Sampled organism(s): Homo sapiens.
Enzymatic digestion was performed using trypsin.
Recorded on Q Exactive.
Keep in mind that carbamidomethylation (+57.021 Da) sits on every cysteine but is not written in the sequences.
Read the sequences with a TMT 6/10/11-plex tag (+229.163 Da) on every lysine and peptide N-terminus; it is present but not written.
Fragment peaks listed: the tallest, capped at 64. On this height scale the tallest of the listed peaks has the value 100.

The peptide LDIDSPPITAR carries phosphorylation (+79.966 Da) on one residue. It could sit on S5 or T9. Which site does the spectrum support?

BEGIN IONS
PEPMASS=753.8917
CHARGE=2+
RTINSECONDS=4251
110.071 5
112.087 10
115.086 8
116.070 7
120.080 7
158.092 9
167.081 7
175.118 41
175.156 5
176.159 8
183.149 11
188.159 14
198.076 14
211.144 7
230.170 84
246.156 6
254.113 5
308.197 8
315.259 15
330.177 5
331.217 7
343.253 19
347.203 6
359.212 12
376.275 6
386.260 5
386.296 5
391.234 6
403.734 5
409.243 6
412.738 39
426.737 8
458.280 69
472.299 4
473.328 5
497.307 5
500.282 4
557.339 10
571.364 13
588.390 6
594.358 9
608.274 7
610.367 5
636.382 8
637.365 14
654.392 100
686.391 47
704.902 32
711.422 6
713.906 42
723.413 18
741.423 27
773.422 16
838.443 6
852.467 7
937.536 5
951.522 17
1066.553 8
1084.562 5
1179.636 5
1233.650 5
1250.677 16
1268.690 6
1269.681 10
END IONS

With the modification at S5, the peptide reads LDIDS(ph)PPITAR. Judged by y3 at 347.203, y5 at 557.339 and y6 at 654.392, the fit is to S5 and not to T9.

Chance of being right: 0.99
Fragment matches:
R-NH3 immonium: 112.087
y1-NH3: 158.092
y1: 175.118
int(PI-CO): 183.149
int(PI): 211.144
tag ion: 230.170
y2: 246.156
int(PPI): 308.197
a1: 315.259
y3-NH3: 330.177
b1: 343.253
y3: 347.203
int(PPIT): 409.243
b2: 458.280
y5: 557.339
b3: 571.364
y6-H2O: 636.382
y6-NH3: 637.365
y6: 654.392
b4: 686.391
precursor-H3PO4^2: 704.902
y7-H3PO4: 723.413
y8-H3PO4: 838.443
b6-H3PO4: 852.467
y9-H3PO4: 951.522
y10-H3PO4: 1066.553